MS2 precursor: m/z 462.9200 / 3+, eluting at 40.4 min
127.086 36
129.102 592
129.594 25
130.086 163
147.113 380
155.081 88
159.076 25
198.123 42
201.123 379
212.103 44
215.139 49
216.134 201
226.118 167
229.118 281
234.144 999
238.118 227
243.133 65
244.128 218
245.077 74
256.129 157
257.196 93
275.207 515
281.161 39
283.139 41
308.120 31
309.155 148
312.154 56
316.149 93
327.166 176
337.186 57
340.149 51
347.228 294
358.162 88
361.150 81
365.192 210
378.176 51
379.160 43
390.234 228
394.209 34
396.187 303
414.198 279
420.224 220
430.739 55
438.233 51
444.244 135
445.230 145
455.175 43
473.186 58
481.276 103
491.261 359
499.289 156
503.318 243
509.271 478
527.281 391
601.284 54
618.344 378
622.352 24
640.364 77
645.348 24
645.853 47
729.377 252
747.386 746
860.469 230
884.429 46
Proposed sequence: PGTASLIEDIDKK - firm
Modified residues: none
Formula: C60H103N15O22
Monoisotopic mass: 1385.7402 Da
Precursor mass error: -1.5 ppm
Share of listed intensity explained: 72%
Source protein: U6 snRNA-associated Sm-like protein LSm1 (LSM1, O15116)
Position in protein: 5-17
Residues the ladder does not order: none
Fragment annotation: 127.09 = a2, 129.10 = y1-H2O, 129.59 = y2-NH3²⁺, 130.09 = y1-NH3, 147.11 = y1, 155.08 = b2, 159.08 = internal GT, 201.12 = internal SL, 215.14 = internal IE-CO, 216.13 = internal DK-CO, 229.12 = internal DI, 238.12 = b3-H2O, 243.13 = internal IE, 244.13 = internal DK, 245.08 = internal ED, 256.13 = b3, 257.20 = y2-H2O, 275.21 = y2, 309.16 = b4-H2O, 327.17 = b4, 340.15 = internal IED-H2O, 358.16 = internal IED, 365.19 = y6-H2O²⁺, 390.23 = y3, 396.19 = b5-H2O, 414.20 = b5, 430.74 = y7²⁺, 473.19 = internal EDID, 499.29 = a6, 503.32 = y4, 509.27 = b6-H2O, 527.28 = b6, 618.34 = y5, 622.35 = b7-H2O, 640.36 = b7, 645.35 = y12²⁺, 729.38 = y6-H2O, 747.39 = y6, 860.47 = y7, 884.43 = b9

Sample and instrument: Sample species: Homo sapiens. The method of fragmentation was HCD.